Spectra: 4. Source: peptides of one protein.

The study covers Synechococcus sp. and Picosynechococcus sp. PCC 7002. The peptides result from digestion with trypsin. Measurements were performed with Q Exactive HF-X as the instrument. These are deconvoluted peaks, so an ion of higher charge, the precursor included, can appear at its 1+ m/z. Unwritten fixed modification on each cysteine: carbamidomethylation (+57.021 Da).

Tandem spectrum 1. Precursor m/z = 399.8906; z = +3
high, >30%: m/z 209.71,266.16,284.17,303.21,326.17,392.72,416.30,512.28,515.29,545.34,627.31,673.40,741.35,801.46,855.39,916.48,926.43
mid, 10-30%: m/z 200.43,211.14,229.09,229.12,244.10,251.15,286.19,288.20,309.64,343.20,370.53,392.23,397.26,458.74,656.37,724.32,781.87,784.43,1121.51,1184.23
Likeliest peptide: APLDQQEIRK
How sure: near certain, 99%
Other contenders: none in contention
Peak assignments: y2 303.21, y3 416.30, y4 545.34, y5 673.40, y6 801.46, y7 916.48, y7^2 458.74, y8^2 515.29, y2-NH3 286.19, y5-NH3 656.37, y6-NH3 784.43, y6-H2O^2 392.23, y6-NH3^2 392.72, internal PLD 326.17

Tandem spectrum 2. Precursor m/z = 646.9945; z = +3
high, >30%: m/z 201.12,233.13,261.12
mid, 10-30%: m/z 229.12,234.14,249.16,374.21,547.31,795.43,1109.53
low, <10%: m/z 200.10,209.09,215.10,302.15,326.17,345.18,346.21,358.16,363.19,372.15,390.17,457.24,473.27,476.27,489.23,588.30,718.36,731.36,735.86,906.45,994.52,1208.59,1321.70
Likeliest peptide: DIEPYIVDAQFTALESK
How sure: near certain, 99%
Other contenders: none in contention
Peak assignments: y2 234.14, y3 363.19, y4 476.27, y5 547.31, y7 795.43, y9 994.52, y10 1109.53, y12 1321.70, b2 229.12, b3 358.16, b6 731.36, y3-H2O 345.18, y8-NH3 906.45, a2 201.12, internal AQ 200.10, internal VD 215.10, internal PY-CO 233.13, internal PY 261.12, internal EPY-H2O 372.15, internal PYI 374.21, internal EPY 390.17, internal PYIV 473.27, internal PYIVD 588.30

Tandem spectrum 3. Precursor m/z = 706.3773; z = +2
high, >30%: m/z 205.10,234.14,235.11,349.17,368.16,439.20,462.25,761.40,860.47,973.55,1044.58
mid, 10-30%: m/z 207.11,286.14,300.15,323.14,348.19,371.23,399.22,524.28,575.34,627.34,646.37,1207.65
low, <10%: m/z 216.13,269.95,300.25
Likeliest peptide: GFYALVDAIIDSK
How sure: near certain, 99%
Other contenders: none in contention
Peak assignments: y2 234.14, y3 349.17, y4 462.25, y5 575.34, y6 646.37, y7 761.40, y8 860.47, y9 973.55, y10 1044.58, y11 1207.65, b2 205.10, b3 368.16, b4 439.20, y2-H2O 216.13, internal YA-CO 207.11, internal YA 235.11, internal VDA 286.14, internal DAI 300.15, internal YAL 348.19, internal ALVD 399.22

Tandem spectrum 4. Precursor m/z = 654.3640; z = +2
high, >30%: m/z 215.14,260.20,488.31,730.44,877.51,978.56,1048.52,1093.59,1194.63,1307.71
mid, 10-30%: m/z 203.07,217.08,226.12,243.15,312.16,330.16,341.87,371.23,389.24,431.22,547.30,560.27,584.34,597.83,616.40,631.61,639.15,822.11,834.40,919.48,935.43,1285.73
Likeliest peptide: LTDTFNKVELK
How sure: near certain, 99%
Other contenders: none in contention
Peak assignments: y2 260.20, y3 389.24, y4 488.31, y5 616.40, y6 730.44, y7 877.51, y8 978.56, y9 1093.59, y9^2 547.30, y10 1194.63, y10^2 597.83, b2 215.14, b3 330.16, b4 431.22, b8 919.48, b9 1048.52, y3-H2O 371.23, b3-H2O 312.16, b5-H2O 560.27, precursor 1307.71, internal TD 217.08, internal NK 243.15

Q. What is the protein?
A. Phycobiliprotein ApcE (apcE, O68973, Picosynechococcus sp.).

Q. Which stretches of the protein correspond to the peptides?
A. GFYALVDAIIDSK (622-634), LTDTFNKVELK (718-728), DIEPYIVDAQFTALESK (742-758), APLDQQEIRK (804-813).

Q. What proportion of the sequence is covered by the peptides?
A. Sequence coverage is 6% (51 of 886 residues).